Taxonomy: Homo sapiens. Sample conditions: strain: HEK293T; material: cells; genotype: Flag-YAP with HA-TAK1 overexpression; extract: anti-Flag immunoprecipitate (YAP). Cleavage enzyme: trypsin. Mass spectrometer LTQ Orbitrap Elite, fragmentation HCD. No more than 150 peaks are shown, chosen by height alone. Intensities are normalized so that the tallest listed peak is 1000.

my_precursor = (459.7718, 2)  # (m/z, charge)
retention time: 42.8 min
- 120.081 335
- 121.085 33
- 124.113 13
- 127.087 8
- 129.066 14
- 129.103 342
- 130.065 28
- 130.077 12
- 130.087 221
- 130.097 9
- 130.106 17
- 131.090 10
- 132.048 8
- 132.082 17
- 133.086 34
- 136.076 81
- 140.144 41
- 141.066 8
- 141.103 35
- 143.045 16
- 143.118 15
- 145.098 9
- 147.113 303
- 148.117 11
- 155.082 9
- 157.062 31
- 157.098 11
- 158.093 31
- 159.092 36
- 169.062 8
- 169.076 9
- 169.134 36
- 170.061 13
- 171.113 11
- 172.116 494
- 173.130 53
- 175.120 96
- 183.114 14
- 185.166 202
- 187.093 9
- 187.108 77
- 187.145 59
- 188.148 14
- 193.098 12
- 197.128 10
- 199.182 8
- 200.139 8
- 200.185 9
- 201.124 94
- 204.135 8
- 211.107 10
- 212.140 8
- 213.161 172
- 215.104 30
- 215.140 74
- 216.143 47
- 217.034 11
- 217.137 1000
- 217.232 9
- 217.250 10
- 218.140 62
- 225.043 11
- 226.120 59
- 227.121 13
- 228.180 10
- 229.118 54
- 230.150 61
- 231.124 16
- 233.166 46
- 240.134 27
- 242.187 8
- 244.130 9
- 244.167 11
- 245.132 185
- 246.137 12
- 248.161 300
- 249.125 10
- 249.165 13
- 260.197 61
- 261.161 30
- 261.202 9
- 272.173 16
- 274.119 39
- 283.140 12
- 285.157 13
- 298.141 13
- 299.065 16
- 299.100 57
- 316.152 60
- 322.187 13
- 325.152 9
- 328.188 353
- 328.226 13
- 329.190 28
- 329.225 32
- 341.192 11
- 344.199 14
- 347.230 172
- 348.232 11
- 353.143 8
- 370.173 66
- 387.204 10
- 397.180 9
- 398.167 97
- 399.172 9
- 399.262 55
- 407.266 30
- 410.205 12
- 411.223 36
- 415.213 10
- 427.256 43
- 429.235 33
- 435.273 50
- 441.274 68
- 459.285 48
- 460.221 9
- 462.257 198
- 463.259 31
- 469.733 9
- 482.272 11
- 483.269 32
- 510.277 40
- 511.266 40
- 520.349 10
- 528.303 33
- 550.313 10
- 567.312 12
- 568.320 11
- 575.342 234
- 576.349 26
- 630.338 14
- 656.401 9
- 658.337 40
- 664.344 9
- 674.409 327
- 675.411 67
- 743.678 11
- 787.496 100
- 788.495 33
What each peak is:
147.11,y1
248.16,y2
347.23,y3
462.26,y4
575.34,y5
674.41,y6
787.50,y7
245.13,b2
344.20,b3
129.10,y1-H2O
130.09,y1-NH3
230.15,y2-H2O
656.40,y6-H2O
217.14,a2
173.13,int(VT-CO)
183.11,int(VT-H2O)
185.17,int(LV-CO)
187.11,int(DV-CO)
201.12,int(VT)
213.16,int(LV)
215.10,int(DV)
229.12,int(ID)
298.14,int(DVT-H2O)
316.15,int(DVT)
328.19,int(VID)
427.26,int(VIDV)
429.24,int(IDVT)
441.27,int(LVID)
131.09,y1-NH3 13C
148.12,y1 13C
218.14,a2 13C
246.14,b2 13C
249.17,y2 13C
329.19,int(VID) 13C
348.23,y3 13C
463.26,y4 13C
576.35,y5 13C
675.41,y6 13C
788.50,y7 13C
Sequence: MLVIDVTK
Confidence: very strong, 99%
Alternative assignments: none in contention
PTMs: none
Molecular formula: C41H75N9O12S
Organism: Homo sapiens
Residues the ladder does not order: none